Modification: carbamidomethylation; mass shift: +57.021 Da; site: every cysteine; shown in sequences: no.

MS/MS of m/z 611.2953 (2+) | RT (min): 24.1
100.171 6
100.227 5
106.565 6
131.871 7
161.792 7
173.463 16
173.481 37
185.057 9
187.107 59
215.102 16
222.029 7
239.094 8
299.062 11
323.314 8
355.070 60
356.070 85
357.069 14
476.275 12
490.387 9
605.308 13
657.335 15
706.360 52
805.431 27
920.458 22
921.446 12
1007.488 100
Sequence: DVSDVTEVTEK, probability 99%
Modified residues: none | Share of listed intensity explained: 48% | Bond coverage: 6 of 10 | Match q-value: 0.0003 | Protein: RNA helicase (dbp3, B6K5V5) | Residues: 37-47 | Species: Schizosaccharomyces japonicus | Observed mass: 1220.576 Da | Order not fixed by the main ion series: D1-V2, V8-K11
Peaks accounted for: 1007.488 -> y9; 187.107 -> a2; 706.360 -> y6; 805.431 -> y7; 920.458 -> y8; 215.102 -> b2; 605.308 -> y5; 476.275 -> y4

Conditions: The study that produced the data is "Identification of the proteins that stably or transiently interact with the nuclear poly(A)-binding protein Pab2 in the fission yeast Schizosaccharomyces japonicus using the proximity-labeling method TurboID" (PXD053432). This one is from Schizosaccharomyces japonicus. Sample conditions: material: vegetative cells; genotype: Pab2-TurboID fusion; treatment: bait: Pab2-TurboID proximity labeling; extract: streptavidin enrichment of biotinylated proteins. Protease used: trypsin. Instrument and fragmentation method: Orbitrap Fusion, HCD.